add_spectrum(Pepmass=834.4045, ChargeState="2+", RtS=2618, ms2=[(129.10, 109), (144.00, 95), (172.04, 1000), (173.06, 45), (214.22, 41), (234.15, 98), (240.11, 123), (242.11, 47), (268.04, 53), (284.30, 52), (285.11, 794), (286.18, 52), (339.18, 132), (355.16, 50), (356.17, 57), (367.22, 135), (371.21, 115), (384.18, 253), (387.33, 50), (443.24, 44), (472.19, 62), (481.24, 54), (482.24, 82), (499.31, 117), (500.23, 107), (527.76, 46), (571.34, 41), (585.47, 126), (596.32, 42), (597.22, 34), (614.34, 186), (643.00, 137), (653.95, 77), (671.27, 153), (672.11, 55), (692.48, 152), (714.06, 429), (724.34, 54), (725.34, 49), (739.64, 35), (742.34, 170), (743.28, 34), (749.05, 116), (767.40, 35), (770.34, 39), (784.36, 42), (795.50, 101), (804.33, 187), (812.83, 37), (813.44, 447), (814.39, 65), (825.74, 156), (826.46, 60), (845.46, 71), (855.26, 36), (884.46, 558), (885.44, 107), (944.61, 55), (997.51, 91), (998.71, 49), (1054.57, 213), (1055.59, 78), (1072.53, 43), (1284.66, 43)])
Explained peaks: y1-H2O = 129.10; a1 = 144.00; b1 = 172.04; y2 = 234.15; b2-NH3 = 268.04; b2 = 285.11; a3 = 356.17; b3-NH3 = 367.22; y3 = 371.21; b3 = 384.18; b4-NH3 or y4-NH3 = 482.24; y4 or b4 = 499.31; y10++ = 527.76; y11++ = 585.47; y5 or b5 = 614.34; y12++ = 643.00; b6 = 671.27; b6 M+1 = 672.11; y13++ = 692.48; y6-H2O = 724.34; y6 = 742.34; y6 M+1 = 743.28; y14++ = 749.05; b7-NH3 = 767.40; b7 = 784.36; y7-H2O = 795.50; y7 = 813.44; y7 M+1 = 814.39; prec-H2O++ = 825.74; y8 = 884.46; y8 M+1 = 885.44; y9 = 997.51; y9 M+1 = 998.71; y10 or b10 = 1054.57; y12 = 1284.66
Match: (carb)-QIVDDGLAAQDQHSK
Probability: 0.90
Molecular formula: C68H110N22O27 | Calculated mass: 1666.7911 Da | Precursor error: +2.0 ppm | Explained intensity: 74% | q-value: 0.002 | Neutral mass: 1666.794 Da | Residues the ladder does not order: Q10-Q12, S14-K15

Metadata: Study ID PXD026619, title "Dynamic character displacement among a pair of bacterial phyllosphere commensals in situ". Organisms in this study: Rhizobium sp. Leaf68 and Sphingomonas sp. Leaf257. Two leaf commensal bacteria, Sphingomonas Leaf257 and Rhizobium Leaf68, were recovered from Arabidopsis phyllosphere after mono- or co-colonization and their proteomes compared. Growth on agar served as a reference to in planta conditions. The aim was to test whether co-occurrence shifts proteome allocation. Enzyme used for proteolysis: trypsin. Fragmentation by HCD; spectra measured on Orbitrap Fusion. The fragment scans are low resolution (about ±0.5 m/z).